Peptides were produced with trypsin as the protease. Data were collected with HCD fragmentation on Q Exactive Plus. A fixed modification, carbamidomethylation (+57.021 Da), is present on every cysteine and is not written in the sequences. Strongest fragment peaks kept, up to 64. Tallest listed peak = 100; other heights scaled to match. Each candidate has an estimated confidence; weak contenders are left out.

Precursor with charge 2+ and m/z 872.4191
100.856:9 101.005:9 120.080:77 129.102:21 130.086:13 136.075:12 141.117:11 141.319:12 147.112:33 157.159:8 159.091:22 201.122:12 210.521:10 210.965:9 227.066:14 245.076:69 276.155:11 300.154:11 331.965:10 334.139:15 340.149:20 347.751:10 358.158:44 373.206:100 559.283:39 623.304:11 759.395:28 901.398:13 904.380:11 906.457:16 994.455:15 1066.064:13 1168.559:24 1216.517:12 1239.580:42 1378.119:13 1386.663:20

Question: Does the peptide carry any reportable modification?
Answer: No, none.

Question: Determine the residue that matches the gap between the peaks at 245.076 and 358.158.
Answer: A gap of 113.082 fits leucine or isoleucine (L/I), residue mass 113.084.

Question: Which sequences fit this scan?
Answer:
#1 EDLFADFFSLWPEK [99%]

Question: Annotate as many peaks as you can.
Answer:
- imm F, 120.080
- y1-H2O, 129.102
- y1-NH3, 130.086
- y1, 147.112
- imm W, 159.091
- int SL, 201.122
- b2-H2O, 227.066
- b2, 245.076
- y2, 276.155
- int FAD, 334.139
- b3-H2O, 340.149
- b3, 358.158
- y3, 373.206
- y4, 559.283
- y6, 759.395
- y7, 906.457
- y9, 1168.559
- y10, 1239.580
- y11, 1386.663

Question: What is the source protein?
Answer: Alpha-1,4 glucan phosphorylase (AXG93_1335s1250, A0A176W7D3), residues 476 to 489.